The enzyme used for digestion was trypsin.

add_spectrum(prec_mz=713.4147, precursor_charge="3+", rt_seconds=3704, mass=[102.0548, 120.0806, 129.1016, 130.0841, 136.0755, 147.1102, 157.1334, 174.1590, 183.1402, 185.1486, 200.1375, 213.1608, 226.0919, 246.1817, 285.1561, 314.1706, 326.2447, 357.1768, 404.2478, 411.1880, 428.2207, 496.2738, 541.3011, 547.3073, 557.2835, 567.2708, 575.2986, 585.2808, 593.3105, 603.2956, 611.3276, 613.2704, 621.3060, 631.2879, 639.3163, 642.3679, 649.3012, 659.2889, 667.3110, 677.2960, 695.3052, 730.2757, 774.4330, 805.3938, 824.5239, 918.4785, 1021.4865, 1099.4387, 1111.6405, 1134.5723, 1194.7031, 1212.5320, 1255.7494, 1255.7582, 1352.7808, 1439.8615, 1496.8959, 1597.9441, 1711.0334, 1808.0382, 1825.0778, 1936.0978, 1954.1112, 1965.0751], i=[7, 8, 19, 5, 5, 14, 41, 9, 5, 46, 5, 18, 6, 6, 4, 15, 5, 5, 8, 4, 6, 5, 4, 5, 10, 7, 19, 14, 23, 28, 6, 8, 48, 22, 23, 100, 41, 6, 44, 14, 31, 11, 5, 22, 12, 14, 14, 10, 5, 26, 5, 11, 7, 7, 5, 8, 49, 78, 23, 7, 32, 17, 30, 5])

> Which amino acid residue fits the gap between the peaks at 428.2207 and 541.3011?
Here the gap is 113.0804, a match for leucine or isoleucine (L/I) with its residue mass of 113.0841.

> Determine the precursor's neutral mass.
The m/z less the proton mass (1.00728), all multiplied by 3, is 2137.222 Da.

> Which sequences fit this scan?
- ALENLTGALFQRPPLISAVK - 99%

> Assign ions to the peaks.
| m/z | ion |
|---|---|
| 102.0548 | imm(E) |
| 120.0806 | imm(F) |
| 129.1016 | y1-H2O |
| 130.0841 | y1-NH3 |
| 147.1102 | y1 |
| 157.1334 | a2 |
| 246.1817 | y2 |
| 314.1706 | b3 |
| 357.1768 | internal LEN |
| 404.2478 | y4 |
| 411.1880 | b4-NH3 |
| 428.2207 | b4 |
| 541.3011 | b5 |
| 824.5239 | y8 |
| 1255.7494 | y11 |
| 1439.8615 | y13 |
| 1496.8959 | y14 |
| 1597.9441 | y15 |
| 1711.0334 | y16 |
| 1808.0382 | y17-NH3 |
| 1825.0778 | y17 |
| 1936.0978 | y18-H2O |
| 1954.1112 | y18 |

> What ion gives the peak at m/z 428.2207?
The peak at m/z 428.2207 comes from b4, that is, the first 4 residues (ALEN), charge 1+.